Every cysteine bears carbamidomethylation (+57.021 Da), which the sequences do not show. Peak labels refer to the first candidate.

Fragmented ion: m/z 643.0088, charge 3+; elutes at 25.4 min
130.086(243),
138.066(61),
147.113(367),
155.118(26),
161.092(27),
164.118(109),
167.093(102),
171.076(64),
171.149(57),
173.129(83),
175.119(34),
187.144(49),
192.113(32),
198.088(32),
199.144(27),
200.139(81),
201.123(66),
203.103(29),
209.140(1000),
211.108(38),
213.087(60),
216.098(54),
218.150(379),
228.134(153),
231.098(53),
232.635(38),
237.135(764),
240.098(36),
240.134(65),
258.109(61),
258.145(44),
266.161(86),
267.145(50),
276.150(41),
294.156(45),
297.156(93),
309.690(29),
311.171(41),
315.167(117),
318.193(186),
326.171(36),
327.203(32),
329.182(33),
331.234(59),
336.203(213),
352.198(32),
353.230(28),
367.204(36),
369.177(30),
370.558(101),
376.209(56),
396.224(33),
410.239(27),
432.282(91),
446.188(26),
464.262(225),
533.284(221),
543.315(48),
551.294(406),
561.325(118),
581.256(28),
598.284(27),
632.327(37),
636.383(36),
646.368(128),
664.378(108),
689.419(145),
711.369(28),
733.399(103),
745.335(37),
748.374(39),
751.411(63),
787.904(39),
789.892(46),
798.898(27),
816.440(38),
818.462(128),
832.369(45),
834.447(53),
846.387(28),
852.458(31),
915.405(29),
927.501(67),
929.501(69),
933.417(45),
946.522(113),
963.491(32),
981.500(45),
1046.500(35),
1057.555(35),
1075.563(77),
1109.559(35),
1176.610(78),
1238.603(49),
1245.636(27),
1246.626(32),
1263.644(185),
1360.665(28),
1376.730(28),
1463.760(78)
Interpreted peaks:
147.113,y1 +K
218.150,y2 +A
331.234,y3 +I
432.282,y4 +T
561.325,y5 +E
689.419,y6 +K
818.462,y7 +E
946.522,y8 +Q
1075.563,y9 +Q[+0.9840]
1176.610,y10 +T
1263.644,y11 +S
632.327,y11^2
1376.730,y12 +I
1463.760,y13 +S
237.135,b2 +HV
336.203,b3 +V
464.262,b4 +Q
232.635,b4^2
551.294,b5 +S
276.150,b5^2
664.378,b6 +I
751.411,b7 +S
376.209,b7^2
852.458,b8 +T
981.500,b9 +Q[+0.9840]
1109.559,b10 +Q
1238.603,b11 +E
748.374,b13^2 +KE
798.898,b14^2 +T
130.086,y1-17
200.139,y2-18
201.123,y2-17
543.315,y5-18
929.501,y8-17
1057.555,y9-18
1245.636,y11-18
1246.626,y11-17
787.904,y14-17^2
318.193,b3-18
533.284,b5-18
267.145,b5-18^2
646.368,b6-18
733.399,b7-18
367.204,b7-18^2
834.447,b8-18
963.491,b9-18
789.892,b14-18^2
209.140,a2
636.383,a6
171.149,internal VV-28
198.088,internal QS-18
199.144,internal VV
203.103,internal TQ[+0.9840]-28
213.087,internal TQ[+0.9840]-18
216.098,internal QS
228.134,internal VQ
231.098,internal TQ[+0.9840]
240.134,internal EK-18
258.109,internal Q[+0.9840]Q
258.145,internal EK
297.156,internal VQS-18
311.171,internal QSI-18
315.167,internal VQS
327.203,internal VVQ
329.182,internal QSI
446.188,internal STQ[+0.9840]Q
Plausible peptides: {"HVVQSISTQ[+0.9840]QEKETIAK": "very strong"}
PTMs: deamidation on Q9; Chemical formula: C82H139N23O30; Calculated mass: 1926.0058 Da; Intensity explained: 83%; Cleavages seen: 15 of 16; From protein: ATP synthase peripheral stalk subunit b, mitochondrial (ATP5PB, P24539); Protein positions: 222-238; Order taken from the database: H1-V2

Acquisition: Sample species: Homo sapiens. Conditions of this sample: clinical group: histologically normal; time: fetal; material: heart; extract: SDS-PAGE gel protein fractionation; method: gel fractionation, LTQ Orbitrap Velos; fraction: 21. For digestion, trypsin was used. The spectra were recorded with HCD fragmentation.